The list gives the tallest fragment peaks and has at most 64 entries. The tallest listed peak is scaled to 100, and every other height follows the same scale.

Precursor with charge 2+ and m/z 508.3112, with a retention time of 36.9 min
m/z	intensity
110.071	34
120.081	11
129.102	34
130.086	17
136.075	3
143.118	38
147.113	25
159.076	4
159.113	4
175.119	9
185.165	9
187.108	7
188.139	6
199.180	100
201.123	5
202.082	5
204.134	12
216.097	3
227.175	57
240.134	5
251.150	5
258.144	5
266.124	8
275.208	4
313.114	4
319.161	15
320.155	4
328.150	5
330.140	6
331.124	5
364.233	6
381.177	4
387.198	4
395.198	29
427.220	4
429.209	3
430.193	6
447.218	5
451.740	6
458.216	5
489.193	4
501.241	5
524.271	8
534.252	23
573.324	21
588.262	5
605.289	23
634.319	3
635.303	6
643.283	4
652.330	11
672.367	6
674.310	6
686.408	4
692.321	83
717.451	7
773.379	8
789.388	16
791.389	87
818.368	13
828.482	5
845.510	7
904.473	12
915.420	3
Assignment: (cam)-LQESLIKK
ID confidence: 40%
Alternatives: none in contention
Identified fragments: 129.102: y1-H2O; 130.086: y1-NH3; 143.118: a1; 147.113: y1; 275.208: y2; 717.451: y6; 828.482: y7-NH3; 845.510: y7

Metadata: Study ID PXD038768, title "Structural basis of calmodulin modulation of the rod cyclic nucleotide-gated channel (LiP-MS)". This one is from Bos taurus. Rod outer segments in LiP buffer, calmodulin titration, 5 min proteinase K or water, boiled, deoxycholate, TCEP/iodoacetamide, trypsin/Lys-C, C18 cleanup; Easy-nLC 1200 C18 120 min gradient, Orbitrap Exploris 480, 41-window DIA; pooled DDA for library. Sample conditions: material: rod outer segment membranes. Digestion enzyme: trypsin. MS/MS on Orbitrap Exploris 480, fragmentation by HCD.